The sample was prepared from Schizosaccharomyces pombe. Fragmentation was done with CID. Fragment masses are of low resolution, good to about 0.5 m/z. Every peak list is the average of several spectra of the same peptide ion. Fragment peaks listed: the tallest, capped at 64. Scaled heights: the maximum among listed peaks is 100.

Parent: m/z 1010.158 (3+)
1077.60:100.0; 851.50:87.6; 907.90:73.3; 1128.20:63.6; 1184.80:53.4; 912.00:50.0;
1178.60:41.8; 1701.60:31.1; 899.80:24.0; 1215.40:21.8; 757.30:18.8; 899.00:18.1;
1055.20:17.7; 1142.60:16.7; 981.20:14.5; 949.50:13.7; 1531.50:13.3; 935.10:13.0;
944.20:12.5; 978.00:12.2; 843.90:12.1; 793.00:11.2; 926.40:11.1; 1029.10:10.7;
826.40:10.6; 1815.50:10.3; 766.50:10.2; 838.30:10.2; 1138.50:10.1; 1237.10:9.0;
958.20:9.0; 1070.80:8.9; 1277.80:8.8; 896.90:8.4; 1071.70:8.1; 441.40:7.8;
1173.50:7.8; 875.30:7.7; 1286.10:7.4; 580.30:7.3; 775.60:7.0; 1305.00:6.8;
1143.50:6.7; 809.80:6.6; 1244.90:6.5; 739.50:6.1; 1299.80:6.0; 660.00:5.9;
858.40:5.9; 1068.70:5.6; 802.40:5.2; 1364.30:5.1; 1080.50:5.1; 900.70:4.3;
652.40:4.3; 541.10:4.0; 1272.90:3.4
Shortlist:
- YIGPQTDVPAGDIGVTGFVVMHMFGEYK (good)
Formula: C139H206N32O40S2
Theoretical neutral mass: 3027.4511 Da
Share of listed intensity explained: 39%
Taxon: Schizosaccharomyces pombe
Stretches of unproven order: Y1-D7, P9-D12, G14-T16, G17-K28
Assigned peaks:
  757.30 y6-NH3 or b7-H2O
  775.60 b7
  793.00 b16^2+
  851.50 y15^2+
  907.90 y16^2+
  1077.60 y20^2+
  1184.80 b23-H2O^2+ or y22^2+
  1701.60 y15